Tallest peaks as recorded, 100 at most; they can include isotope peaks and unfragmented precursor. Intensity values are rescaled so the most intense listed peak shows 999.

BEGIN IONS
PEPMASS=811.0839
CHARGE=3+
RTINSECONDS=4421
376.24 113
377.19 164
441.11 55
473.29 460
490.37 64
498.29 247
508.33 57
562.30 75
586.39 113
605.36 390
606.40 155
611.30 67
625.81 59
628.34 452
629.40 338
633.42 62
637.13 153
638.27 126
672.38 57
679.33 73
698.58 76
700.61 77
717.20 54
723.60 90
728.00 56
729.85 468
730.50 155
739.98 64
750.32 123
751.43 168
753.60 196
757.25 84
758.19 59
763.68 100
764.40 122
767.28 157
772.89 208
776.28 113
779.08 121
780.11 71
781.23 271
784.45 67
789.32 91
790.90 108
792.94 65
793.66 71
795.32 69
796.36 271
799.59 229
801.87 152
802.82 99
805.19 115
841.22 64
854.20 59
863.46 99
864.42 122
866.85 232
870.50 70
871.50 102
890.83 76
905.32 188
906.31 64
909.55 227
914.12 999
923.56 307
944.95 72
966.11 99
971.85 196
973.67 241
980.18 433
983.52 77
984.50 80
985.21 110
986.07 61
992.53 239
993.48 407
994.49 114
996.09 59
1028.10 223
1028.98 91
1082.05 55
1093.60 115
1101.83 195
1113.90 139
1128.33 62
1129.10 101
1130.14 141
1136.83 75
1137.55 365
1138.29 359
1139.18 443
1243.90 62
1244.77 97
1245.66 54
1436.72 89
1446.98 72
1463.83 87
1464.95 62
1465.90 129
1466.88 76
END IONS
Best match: [TMT6plex]-FLDGNEMTLADC[Carbamidomethyl]NLLPK[TMT6plex] with a sodium ion in place of a proton (+21.982 Da) (unlocalised) (very likely)
Annotated peaks:
376.24 y1
377.19 b1
473.29 y2
490.37 b2
586.39 y3
605.36 b3
606.40 b3 isotope
625.81 b9++
698.58 y10++
729.85 b11++
776.28 b5
805.19 prec-H2O+++
866.85 b13++
914.12 y14++
923.56 b14++
971.85 y15++
973.67 y6
980.18 b15++
1028.10 y16++
1093.60 y7-NH3
1137.55 b8

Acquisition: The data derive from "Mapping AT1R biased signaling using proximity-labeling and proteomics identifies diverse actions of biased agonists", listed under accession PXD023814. Material from Homo sapiens was analysed. Doxycycline-induced AT1R-APEX cells, biotin-phenol/H2O2 labeling, TCA precipitation, streptavidin enrichment, LysC/trypsin on-bead digestion, SL-TMT labeling and pooling, Sep-Pak C18; Orbitrap Fusion / Fusion Lumos LC-MS/MS. Recorded for this sample: material: cells (streptavidin-enriched proximity-labeled proteins); genotype: doxycycline-inducible AT1R-APEX overexpression; extract: biotin-streptavidin enrichment; method: TMT multiplexed labeling, Orbitrap. Protein cleavage by trypsin. Frag. method: CID. Fragment tolerance: 0.5 m/z.